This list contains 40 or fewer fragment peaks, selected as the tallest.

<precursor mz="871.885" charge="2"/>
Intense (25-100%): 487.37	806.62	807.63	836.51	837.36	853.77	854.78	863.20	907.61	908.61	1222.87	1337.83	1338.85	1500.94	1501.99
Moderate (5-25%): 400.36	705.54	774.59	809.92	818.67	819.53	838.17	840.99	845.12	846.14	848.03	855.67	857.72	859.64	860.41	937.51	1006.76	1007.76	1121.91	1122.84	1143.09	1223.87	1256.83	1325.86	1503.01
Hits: {"NQYDTDVTTW(+31.99)SPAGR": "90%"}
Modifications: dioxidation on W10; Elemental formula: C73H107N21O29; Calculated mass: 1741.7544 Da; Matched intensity: 60%; Bonds covered: 10 of 14; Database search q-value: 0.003; Protein's organism: Selaginella moellendorffii; Precursor neutral mass: 1741.755 Da; Order taken from the database: N1-Q2, P12-R15
Peak labels:
y4 400.36
y5 487.37
y6 705.54
y7 806.62
b7-H2O 818.67
b7-NH3 819.53
b7 836.51
b7 M+1 837.36
parent-H2O++ 863.20
y8 907.61
y8 M+1 908.61
b8 937.51
y9 1006.76
y10 1121.91
y11 1222.87
y11 M+1 1223.87
b10 1256.83
b11-H2O 1325.86
y12 1337.83
y13 1500.94
y13 M+1 1501.99

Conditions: Derived from Selaginella moellendorffii. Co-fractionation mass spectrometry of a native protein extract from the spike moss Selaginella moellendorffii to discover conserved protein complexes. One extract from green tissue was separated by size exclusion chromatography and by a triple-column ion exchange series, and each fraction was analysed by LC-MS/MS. Sample conditions: run type: fraction series; material: green tissue; extract: native protein extract, size exclusion chromatography; fraction: SEC fraction 12. The sample was digested using trypsin. Spectra from Orbitrap Fusion Lumos. The fragment scans are low resolution (about ±0.5 m/z).